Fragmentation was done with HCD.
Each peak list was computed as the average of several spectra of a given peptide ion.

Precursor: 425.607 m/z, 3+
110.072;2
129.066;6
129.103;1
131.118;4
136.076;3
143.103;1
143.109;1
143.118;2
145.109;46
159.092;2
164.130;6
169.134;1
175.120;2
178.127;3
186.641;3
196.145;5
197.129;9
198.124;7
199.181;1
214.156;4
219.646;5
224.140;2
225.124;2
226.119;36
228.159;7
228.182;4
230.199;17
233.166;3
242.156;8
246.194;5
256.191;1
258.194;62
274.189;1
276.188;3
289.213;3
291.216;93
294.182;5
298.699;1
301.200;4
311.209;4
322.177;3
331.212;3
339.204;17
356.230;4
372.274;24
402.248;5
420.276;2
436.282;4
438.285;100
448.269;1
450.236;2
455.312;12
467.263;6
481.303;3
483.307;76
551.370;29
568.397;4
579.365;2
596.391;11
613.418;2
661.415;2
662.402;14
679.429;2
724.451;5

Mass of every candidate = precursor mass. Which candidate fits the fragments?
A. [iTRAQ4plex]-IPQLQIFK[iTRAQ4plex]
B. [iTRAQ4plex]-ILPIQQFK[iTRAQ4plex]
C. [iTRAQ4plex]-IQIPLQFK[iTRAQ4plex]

It is A, [iTRAQ4plex]-IPQLQIFK[iTRAQ4plex]. Ion types: b and y; matched: 10 for A, 4 for B and 6 for C.

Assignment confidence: 99%
Labelled peaks: y1 = 291.216, y2 = 438.285, y2^2 = 219.646, y3 = 551.370, y3^2 = 276.188, y4 = 679.429, b1 = 258.194, b3 = 483.307, b4 = 596.391, b5 = 724.451, y1-NH3 = 274.189, y2-H2O = 420.276, y4-H2O = 661.415, y4-NH3 = 662.402, b4-NH3 = 579.365, a1 = 230.199, a3 = 455.312, a4 = 568.397, int(PQ-CO) = 198.124, int(PQ) = 226.119, int(PQL) = 339.204, int(PQLQ) = 467.263, cleaved tag = 145.109